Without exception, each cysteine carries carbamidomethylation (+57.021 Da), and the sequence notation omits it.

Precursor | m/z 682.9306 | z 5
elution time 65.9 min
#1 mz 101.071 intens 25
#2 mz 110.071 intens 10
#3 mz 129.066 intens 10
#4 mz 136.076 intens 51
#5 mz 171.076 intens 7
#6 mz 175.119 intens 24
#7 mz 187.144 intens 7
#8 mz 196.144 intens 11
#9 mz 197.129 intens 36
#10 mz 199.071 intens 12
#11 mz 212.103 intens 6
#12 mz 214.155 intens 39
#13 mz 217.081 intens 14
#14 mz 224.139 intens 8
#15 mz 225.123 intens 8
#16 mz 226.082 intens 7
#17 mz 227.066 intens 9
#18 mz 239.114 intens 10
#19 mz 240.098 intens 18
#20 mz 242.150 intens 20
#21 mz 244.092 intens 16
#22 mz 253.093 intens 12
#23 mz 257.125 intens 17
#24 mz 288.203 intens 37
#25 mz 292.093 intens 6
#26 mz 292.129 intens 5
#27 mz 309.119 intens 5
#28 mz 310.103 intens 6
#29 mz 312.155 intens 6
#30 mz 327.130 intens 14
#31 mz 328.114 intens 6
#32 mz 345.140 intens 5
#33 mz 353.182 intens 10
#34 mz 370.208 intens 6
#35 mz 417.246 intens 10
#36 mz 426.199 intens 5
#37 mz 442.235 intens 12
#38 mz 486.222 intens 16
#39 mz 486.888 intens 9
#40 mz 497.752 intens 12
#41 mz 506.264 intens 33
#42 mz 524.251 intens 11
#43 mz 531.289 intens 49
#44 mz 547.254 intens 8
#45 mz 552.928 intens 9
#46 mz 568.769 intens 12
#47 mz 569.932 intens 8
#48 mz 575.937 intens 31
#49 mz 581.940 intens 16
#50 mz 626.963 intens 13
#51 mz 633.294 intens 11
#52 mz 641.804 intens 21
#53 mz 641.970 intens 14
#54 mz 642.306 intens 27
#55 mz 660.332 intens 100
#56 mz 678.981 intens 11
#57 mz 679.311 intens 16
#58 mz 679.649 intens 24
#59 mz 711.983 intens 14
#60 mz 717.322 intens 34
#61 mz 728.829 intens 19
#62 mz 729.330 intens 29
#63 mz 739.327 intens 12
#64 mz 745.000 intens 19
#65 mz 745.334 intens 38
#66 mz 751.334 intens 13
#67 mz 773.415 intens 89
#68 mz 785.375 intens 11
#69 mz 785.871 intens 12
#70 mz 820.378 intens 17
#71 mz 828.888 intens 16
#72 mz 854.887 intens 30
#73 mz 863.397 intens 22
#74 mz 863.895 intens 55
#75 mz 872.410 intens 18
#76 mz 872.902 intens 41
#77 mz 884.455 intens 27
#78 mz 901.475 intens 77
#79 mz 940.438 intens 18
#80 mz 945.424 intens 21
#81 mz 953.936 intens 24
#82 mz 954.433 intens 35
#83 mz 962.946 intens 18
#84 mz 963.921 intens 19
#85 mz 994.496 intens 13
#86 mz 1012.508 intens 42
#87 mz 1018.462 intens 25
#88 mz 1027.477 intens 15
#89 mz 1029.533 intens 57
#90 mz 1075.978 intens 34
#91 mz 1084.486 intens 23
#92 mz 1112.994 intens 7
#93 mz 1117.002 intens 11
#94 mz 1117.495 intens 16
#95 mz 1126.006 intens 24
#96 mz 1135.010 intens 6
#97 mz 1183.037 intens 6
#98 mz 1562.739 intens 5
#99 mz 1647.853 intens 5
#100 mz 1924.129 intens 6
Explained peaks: 175.119 [y1] | 288.203 [y2] | 417.246 [y3] | 531.289 [y4] | 660.332 [y5] | 773.415 [y6] | 901.475 [y7] | 1029.533 [y8] | 242.150 [b2] | 962.946 [b16++] | 1084.486 [b18++] | 1135.010 [b19++] | 884.455 [y7-NH3] | 442.235 [y7-H2O++] | 1012.508 [y8-NH3] | 506.264 [y8-H2O++] | 224.139 [b2-H2O] | 225.123 [b2-NH3] | 312.155 [b3-NH3] | 426.199 [b4-H2O] | 728.829 [b12-H2O++] | 729.330 [b12-NH3++] | 785.375 [b13-H2O++] | 785.871 [b13-NH3++] | 828.888 [b14-H2O++] | 872.410 [b15-H2O++] | 872.902 [b15-NH3++] | 953.936 [b16-H2O++] | 954.433 [b16-NH3++] | 1018.462 [b17-NH3++] | 1075.978 [b18-NH3++] | 1126.006 [b19-H2O++] | 1183.037 [b20-NH3++] | 101.071 [a1] | 214.155 [a2] | 199.071 [internal DT-H2O] | 217.081 [internal DT] | 244.092 [internal QD] | 253.093 [internal HD] | 257.125 [internal QQ] | 292.129 [internal YQ] | 327.130 [internal QDT-H2O] | 345.140 [internal QDT] | 370.208 [internal IQQ] | 486.222 [internal LENE] | 110.071 [immonium H] | 136.076 [immonium Y]
Proposed peptides: {"QLSDIEERHNHDLSSYQDTIQQLENELR": 0.90}
Modifications: none
Molecular formula: C142H224N44O54
Matched intensity: 60%
Observed mass: 3409.617 Da

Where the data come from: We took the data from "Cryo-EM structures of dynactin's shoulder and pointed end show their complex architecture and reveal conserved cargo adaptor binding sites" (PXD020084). Organism(s): Homo sapiens. Structural study of the dynactin complex combining cryo-EM with crosslinking mass spectrometry to build models of the shoulder and pointed end. Purified dynactin was crosslinked with BS3, digested, and crosslinked peptides were enriched by strong cation exchange and size exclusion chromatography fractionation before LC-MS/MS; crosslinks support subunit assignment. Sample conditions: run type: fraction series; material: purified dynactin complex from brain; treatment: BS3 crosslinking; dose: 1.5 mM BS3; time: 2 hours crosslinking at 4 °C; extract: strong cation exchange crosslink enrichment; fraction: SCX fractions 22-23. Digestion of the proteins employed trypsin. Instrument used: Orbitrap Fusion Lumos.